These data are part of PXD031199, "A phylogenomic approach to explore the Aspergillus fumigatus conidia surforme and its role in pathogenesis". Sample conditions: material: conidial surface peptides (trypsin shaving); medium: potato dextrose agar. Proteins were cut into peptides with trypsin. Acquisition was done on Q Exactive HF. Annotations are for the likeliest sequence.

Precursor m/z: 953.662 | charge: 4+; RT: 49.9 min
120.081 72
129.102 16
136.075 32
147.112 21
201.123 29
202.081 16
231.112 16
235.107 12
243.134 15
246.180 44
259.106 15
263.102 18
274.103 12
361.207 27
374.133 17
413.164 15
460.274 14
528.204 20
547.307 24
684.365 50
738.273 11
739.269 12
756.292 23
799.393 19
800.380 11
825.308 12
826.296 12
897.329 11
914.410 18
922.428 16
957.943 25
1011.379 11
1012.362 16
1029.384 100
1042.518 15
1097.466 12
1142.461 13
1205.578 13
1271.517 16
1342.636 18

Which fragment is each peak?
- immonium F, 120.081
- y1-18, 129.102
- immonium Y, 136.075
- y1, 147.112
- internal NS, 202.081
- internal YA, 235.107
- internal IE, 243.134
- y2, 246.180
- internal FD, 263.102
- internal SAD, 274.103
- y3, 361.207
- internal SGND, 374.133
- y4, 460.274
- b6, 528.204
- y5, 547.307
- y6, 684.365
- b9-18, 738.273
- b9-17, 739.269
- b9, 756.292
- y7, 799.393
- b10-18, 825.308
- b10-17, 826.296
- b11-17, 897.329
- y16^2, 922.428
- y17^2, 957.943
- b12-18, 1011.379
- b12-17, 1012.362
- b12, 1029.384
- y9, 1042.518
- b13, 1142.461
- y10, 1205.578
- b14, 1271.517
- y11, 1342.636

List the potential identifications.
GPSGNDGGNSADIEFDSNYASAVEDHYKDDHSVDVK
Conf.: high, 99%

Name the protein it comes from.
Cell surface glycoprotein 1 (IFM60648_09231, A0ABQ1AZG0, Aspergillus lentulus), residues 517 to 552.

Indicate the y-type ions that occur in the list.
y1, y2, y3, y4, y5, y6, y7, y9, y10, y11, y16 and y17.